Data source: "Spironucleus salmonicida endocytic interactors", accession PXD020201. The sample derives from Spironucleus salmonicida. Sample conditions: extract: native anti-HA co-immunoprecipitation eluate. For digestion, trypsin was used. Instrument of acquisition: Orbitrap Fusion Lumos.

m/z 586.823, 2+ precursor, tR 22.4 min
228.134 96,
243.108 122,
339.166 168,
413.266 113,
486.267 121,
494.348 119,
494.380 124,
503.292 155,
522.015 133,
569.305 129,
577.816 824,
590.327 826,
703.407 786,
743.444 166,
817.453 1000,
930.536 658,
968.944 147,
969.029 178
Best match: QNLNLSQISR (0.99)
Chemical formula: C48H85N17O17
Monoisotopic mass: 1171.6309 Da
Matched intensity: 81%
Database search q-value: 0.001
Measured neutral mass: 1171.631 Da
Order not shown by the fragments: Q1-N2, Q7-R10
Interpreted peaks:
228.134 96 int NL,
243.108 122 b2,
339.166 168 b3-NH3,
413.266 113 ?,
486.267 121 y4-NH3,
494.348 119 ?,
494.380 124 ?,
503.292 155 y4,
522.015 133 ?,
569.305 129 ?,
577.816 824 prec-H2O²⁺,
590.327 826 y5,
703.407 786 y6,
743.444 166 ?,
817.453 1000 y7,
930.536 658 y8,
968.944 147 ?,
969.029 178 ?